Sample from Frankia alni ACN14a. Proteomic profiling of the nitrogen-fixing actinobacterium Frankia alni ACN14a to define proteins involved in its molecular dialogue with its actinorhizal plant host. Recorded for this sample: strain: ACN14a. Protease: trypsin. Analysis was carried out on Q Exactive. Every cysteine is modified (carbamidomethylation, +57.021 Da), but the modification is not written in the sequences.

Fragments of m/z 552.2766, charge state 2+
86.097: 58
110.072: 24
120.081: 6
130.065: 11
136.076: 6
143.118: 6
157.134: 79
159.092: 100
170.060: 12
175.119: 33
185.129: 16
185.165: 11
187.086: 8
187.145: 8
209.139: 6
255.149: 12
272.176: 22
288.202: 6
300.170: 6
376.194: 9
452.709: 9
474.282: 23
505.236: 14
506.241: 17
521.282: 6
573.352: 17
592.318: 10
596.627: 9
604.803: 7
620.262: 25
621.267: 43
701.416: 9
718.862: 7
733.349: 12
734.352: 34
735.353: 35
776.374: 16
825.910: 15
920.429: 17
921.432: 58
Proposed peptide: AIWLDENSR 99%
Mods: none; Elemental formula: C48H74N14O16; Calculated mass: 1102.5407 Da; Intensity explained: 46%; Bonds covered: 6 of 8; Protein: Succinate--CoA ligase [ADP-forming] subunit alpha (sucD, Q0RRJ9); Protein's organism: Frankia alni; Residues whose order the peaks leave open: A1-I2, N7-S8
Ion assignments: immonium W at 159.09; a2 at 157.13; immonium L/I at 86.10; y1 at 175.12; y5 at 620.26; int IW-CO at 272.18; b2 at 185.13; y4 at 505.24; y6 at 733.35; y3 at 376.19; int IW at 300.17